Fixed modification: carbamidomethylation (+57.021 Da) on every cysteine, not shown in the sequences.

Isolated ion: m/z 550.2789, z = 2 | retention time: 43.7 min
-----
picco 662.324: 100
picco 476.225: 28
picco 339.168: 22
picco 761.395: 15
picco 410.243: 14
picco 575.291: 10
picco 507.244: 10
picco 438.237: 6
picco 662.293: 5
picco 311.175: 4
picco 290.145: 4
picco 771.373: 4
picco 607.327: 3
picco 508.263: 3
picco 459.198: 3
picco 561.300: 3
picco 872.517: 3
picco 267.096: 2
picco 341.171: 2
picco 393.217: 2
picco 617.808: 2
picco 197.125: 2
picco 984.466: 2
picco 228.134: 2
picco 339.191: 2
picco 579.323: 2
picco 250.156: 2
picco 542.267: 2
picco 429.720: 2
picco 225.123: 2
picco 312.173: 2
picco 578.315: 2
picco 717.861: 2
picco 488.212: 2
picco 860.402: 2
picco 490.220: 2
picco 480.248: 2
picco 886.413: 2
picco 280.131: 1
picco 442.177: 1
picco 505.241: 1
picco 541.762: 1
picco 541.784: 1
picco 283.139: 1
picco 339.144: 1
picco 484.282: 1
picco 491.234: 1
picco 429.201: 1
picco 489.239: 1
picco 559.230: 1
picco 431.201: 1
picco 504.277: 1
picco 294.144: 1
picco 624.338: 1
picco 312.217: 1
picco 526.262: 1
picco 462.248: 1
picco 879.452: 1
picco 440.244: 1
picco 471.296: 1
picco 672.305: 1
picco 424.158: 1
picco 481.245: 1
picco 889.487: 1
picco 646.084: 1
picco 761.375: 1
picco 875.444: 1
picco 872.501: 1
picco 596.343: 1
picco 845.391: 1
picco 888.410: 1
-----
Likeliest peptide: (-17.03)-QINVSVWDR
Assignment confidence: 99%
Chemical formula: C49H74N14O15
Calculated mass: 1098.5458 Da
Matched intensity: 69%
Backbone bonds with an ion: 6 of 8
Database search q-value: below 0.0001
From protein: Ribosome-recycling factor (frr, B8GWS0)
Species: Caulobacter vibrioides
Neutral mass: 1098.543 Da
Order not fixed by the main ion series: Q1-I2, D8-R9
Marked peaks: 197.13 a2 | 225.12 b2 | 228.13 internal IN | 290.15 y2 | 311.18 a3 | 339.17 b3 | 410.24 a4 | 438.24 b4 | 459.20 y3-NH3 | 476.23 y3 | 488.21 internal SVWD | 541.76 prec-NH3²⁺ | 542.27 prec-NH3²⁺ iso1 | 575.29 y4 | 596.34 a6 | 624.34 b6 | 662.32 y5 | 761.40 y6 | 875.44 y7

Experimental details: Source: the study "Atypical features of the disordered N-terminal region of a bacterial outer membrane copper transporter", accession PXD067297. organism=Caulobacter vibrioides NA1000. The sample was digested using trypsin. Acquisition was done on timsTOF Pro.